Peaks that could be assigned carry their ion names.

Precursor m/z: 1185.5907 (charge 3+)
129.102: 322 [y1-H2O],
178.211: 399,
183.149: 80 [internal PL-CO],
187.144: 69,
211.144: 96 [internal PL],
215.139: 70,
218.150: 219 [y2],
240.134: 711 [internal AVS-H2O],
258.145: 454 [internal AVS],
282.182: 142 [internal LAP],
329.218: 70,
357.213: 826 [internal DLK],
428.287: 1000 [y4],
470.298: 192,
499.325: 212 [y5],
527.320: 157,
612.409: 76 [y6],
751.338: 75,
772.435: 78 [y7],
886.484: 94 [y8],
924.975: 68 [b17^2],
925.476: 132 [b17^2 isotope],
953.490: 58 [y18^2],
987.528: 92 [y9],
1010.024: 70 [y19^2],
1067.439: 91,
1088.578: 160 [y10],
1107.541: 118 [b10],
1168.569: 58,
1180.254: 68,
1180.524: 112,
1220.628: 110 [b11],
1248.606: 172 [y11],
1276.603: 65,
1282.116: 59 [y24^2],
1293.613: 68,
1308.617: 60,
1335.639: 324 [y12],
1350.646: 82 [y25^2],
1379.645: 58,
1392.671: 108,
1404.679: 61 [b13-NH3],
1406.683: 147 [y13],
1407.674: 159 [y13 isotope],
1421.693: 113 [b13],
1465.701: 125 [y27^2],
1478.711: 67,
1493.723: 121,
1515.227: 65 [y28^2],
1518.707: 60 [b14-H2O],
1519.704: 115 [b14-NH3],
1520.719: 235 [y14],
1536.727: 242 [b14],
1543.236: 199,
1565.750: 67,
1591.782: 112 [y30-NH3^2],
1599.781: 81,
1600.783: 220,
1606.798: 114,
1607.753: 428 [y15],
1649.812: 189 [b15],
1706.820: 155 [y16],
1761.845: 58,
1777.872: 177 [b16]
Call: [+42.0106]-TIVLGVN[+0.9840]DHDINSDLKAVSNASC[+57.0215]TTNC[+57.0215]LAPLAK
Reliability: 0.98
Molecular formula: C149H248N42O54S2
Share of listed intensity explained: 75%
Stretches of unproven order: T1-G5, N7-D8, N12-S13, P30-L31, A32-K33

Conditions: Sample: Borreliella burgdorferi. The sample: run type: fraction series; strain: B31-5A4; extract: total proteome, high pH reversed-phase fractionation; fraction: fraction 7.